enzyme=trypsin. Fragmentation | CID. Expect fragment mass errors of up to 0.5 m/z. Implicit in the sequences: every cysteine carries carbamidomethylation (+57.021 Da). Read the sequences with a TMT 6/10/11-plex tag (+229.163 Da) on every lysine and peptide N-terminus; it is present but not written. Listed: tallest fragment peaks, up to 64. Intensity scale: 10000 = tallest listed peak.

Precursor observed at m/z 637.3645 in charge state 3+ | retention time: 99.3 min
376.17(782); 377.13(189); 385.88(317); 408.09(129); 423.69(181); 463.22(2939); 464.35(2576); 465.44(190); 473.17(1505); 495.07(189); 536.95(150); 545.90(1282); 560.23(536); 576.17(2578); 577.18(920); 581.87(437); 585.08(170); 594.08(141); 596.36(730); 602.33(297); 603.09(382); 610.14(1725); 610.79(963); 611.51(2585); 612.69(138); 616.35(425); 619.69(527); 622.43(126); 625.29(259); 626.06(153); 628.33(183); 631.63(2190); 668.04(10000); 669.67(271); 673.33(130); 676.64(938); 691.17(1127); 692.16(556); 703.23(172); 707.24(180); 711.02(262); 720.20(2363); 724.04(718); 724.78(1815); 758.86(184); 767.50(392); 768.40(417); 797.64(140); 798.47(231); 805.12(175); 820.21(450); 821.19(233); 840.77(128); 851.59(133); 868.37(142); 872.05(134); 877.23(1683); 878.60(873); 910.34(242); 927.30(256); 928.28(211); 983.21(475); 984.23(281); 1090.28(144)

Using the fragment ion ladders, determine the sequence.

With a charge of 3+, the precursor at m/z 637.3645 amounts to 1909.072 Da as a neutral molecule.

y ions, from the C-terminus, starting at water plus a proton (19.018):
y1 376.17: +357.15 = K(+229.16)
y2 463.22: +87.05 = S
y3 576.17: +112.95 = L/I
y4 691.17: +115.00 = D
y5 820.21: +129.04 = E
y6 983.21: +163.00 = Y
What remains between the final y ion and the whole peptide (MH+)? 926.87 = a gap, not read here

b ladder, starting at 1.007 for a proton, read from the N-terminus:
b1 385.88: +384.87 = R with the terminal +229.16
b(n) 798.47: +412.59 = a gap, not read here
b(n) 927.30: +128.83 = E

From these steps alone: R(412.59 Da)EYEDLSK. I and L are not distinguished.

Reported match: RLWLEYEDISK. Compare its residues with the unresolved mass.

412.59 Da is LWL, whose residues add up to 412.247.
The whole peptide comes to 1909.071 Da, against 1909.072 measured.

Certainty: very high, 99%
Peak annotations: 668.04 b8++; 463.22 y2; 576.17 y3; 724.78 b9++; 610.14 b7++; 545.90 b6++; 691.17 y4; 577.18 y3 isotope; 376.17 y1; 692.16 y4 isotope; 983.21 y6; 820.21 y5; 385.88 b1; 984.23 y6 isotope; 927.30 b5; 910.34 b5-NH3; 821.19 y5 isotope; 798.47 b4; 377.13 y1 isotope